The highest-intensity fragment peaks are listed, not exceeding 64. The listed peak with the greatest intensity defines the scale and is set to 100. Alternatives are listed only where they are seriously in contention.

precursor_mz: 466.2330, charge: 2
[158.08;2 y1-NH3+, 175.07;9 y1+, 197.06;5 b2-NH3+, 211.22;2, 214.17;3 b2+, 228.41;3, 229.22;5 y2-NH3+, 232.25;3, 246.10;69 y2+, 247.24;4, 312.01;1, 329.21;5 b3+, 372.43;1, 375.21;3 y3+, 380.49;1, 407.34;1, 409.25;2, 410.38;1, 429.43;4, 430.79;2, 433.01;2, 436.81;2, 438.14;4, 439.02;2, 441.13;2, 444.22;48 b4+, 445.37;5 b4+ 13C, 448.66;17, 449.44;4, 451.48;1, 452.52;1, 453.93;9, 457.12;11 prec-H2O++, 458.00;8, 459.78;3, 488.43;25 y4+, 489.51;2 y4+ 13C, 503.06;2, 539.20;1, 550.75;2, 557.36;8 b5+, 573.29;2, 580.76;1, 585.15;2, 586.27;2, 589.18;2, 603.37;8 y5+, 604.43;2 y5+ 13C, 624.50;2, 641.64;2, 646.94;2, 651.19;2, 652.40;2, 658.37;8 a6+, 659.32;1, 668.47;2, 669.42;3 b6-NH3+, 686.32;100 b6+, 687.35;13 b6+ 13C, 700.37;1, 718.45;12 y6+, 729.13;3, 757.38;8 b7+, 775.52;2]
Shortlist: {"GRDDIEAR": "99%"}
Modifications: none
Formula: C36H62N14O15
Theoretical neutral mass: 930.4519 Da
Precursor mass error: -0.5 ppm
Matched intensity: 75%
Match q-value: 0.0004
Source protein: Aldehyde-alcohol dehydrogenase (adhE, A0A136WFY6)
Organism: Anaerotignum neopropionicum
Neutral mass: 930.451 Da
Peptide ends: one end was not made by the enzyme

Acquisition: The study's record names Acetobacterium wieringae and Anaerotignum neopropionicum DSM 3847. Recorded for this sample: strain: Acetobacterium wieringae strain JM + Anaerotignum neopropionicum DSM 3847; material: cell pellet; treatment: carbon monoxide with 20 mM acetate; medium: basal medium with 1 mM formate, 0.1 g/L yeast extract, 20 mM acetate, CO/N2/CO2 (50:30:20) headspace; time: day 4; extract: SDS lysate, in-gel trypsin digest; fraction: gel slice 1. Digestion enzyme: trypsin. Instrument and fragmentation method: LTQ Orbitrap, CID. Low-resolution MS/MS; allow 0.5 m/z on fragment masses.